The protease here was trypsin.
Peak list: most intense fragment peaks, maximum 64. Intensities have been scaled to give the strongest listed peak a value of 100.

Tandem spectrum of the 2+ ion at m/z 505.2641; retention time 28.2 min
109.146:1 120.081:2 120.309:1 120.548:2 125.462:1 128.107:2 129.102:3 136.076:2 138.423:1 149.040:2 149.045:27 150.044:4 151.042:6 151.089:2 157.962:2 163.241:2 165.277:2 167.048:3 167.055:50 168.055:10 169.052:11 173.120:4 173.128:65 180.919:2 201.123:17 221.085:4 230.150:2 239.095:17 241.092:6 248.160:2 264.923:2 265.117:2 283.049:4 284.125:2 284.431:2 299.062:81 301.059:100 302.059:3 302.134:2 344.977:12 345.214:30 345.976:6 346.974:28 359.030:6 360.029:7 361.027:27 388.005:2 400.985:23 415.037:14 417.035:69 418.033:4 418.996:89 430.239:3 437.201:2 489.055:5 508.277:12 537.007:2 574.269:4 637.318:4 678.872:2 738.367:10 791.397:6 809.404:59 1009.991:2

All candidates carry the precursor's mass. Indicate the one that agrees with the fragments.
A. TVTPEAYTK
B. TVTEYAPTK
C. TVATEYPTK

Choice C (TVATEYPTK). Matching the b and y ions to the spectrum gives 3 for A, 4 for B and 7 for C.

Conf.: very high
Marked peaks: y1-18 at 129.102; imm. Y at 136.076; a2 at 173.128; b2 at 201.123; y2-18 at 230.150; y2 at 248.160; int(ATE-18) at 284.125; int(ATE) at 302.134; y3 at 345.214; y4 at 508.277; y5 at 637.318; y6 at 738.367; y7-18 at 791.397; y7 at 809.404